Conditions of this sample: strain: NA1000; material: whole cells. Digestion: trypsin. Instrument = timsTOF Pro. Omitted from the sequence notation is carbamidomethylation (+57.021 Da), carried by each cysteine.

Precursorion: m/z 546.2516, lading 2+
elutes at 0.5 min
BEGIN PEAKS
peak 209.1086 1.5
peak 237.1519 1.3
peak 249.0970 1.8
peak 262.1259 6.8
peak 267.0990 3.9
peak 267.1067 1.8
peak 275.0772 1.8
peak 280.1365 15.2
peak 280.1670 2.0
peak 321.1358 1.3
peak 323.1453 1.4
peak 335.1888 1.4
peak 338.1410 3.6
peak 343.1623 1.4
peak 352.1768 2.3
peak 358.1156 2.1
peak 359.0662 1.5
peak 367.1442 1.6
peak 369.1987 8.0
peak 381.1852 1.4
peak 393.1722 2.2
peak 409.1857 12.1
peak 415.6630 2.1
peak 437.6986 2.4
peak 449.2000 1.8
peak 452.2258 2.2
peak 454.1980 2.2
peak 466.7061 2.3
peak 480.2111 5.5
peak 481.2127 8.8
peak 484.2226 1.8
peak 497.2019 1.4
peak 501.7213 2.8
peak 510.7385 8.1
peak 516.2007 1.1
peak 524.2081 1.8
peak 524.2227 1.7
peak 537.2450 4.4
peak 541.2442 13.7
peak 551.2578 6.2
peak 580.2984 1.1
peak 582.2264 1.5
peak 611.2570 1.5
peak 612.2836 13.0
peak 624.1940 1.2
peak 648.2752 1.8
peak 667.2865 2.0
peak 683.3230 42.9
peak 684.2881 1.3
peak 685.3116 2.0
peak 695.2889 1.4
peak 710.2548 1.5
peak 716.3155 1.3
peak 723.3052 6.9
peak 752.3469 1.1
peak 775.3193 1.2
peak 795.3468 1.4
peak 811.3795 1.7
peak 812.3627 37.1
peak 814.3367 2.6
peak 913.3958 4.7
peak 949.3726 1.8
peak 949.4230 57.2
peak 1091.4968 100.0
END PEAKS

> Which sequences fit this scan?
AAHEAAGN(deam)GHR
P(correct): 0.99

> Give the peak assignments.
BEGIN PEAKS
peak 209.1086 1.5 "?"
peak 237.1519 1.3 "?"
peak 249.0970 1.8 "internal HE-H2O"
peak 262.1259 6.8 "b3-H2O"
peak 267.0990 3.9 "?"
peak 267.1067 1.8 "internal HE"
peak 275.0772 1.8 "?"
peak 280.1365 15.2 "b3"
peak 280.1670 2.0 "?"
peak 321.1358 1.3 "?"
peak 323.1453 1.4 "?"
peak 335.1888 1.4 "?"
peak 338.1410 3.6 "?"
peak 343.1623 1.4 "?"
peak 352.1768 2.3 "y3-NH3"
peak 358.1156 2.1 "?"
peak 359.0662 1.5 "?"
peak 367.1442 1.6 "?"
peak 369.1987 8.0 "y3"
peak 381.1852 1.4 "a4"
peak 393.1722 2.2 "?"
peak 409.1857 12.1 "b4"
peak 415.6630 2.1 "?"
peak 437.6986 2.4 "?"
peak 449.2000 1.8 "?"
peak 452.2258 2.2 "a5"
peak 454.1980 2.2 "?"
peak 466.7061 2.3 "y9-NH3(2+)"
peak 480.2111 5.5 "b5"
peak 481.2127 8.8 "?"
peak 484.2226 1.8 "y4"
peak 497.2019 1.4 "?"
peak 501.7213 2.8 "y10-H2O(2+)"
peak 510.7385 8.1 "y10(2+)"
peak 516.2007 1.1 "?"
peak 524.2081 1.8 "?"
peak 524.2227 1.7 "y5-NH3"
peak 537.2450 4.4 "prec-H2O(2+)"
peak 541.2442 13.7 "y5"
peak 551.2578 6.2 "b6"
peak 580.2984 1.1 "?"
peak 582.2264 1.5 "?"
peak 611.2570 1.5 "?"
peak 612.2836 13.0 "y6"
peak 624.1940 1.2 "?"
peak 648.2752 1.8 "?"
peak 667.2865 2.0 "?"
peak 683.3230 42.9 "y7"
peak 684.2881 1.3 "?"
peak 685.3116 2.0 "?"
peak 695.2889 1.4 "?"
peak 710.2548 1.5 "?"
peak 716.3155 1.3 "?"
peak 723.3052 6.9 "b8"
peak 752.3469 1.1 "?"
peak 775.3193 1.2 "?"
peak 795.3468 1.4 "y8-NH3"
peak 811.3795 1.7 "?"
peak 812.3627 37.1 "y8"
peak 814.3367 2.6 "?"
peak 913.3958 4.7 "?"
peak 949.3726 1.8 "?"
peak 949.4230 57.2 "y9"
peak 1091.4968 100.0 "prec"
END PEAKS

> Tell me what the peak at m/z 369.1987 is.
The signal at m/z 369.1987 corresponds to y3, namely the last 3 residues (GHR), charge 1+.

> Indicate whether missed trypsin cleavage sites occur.
No.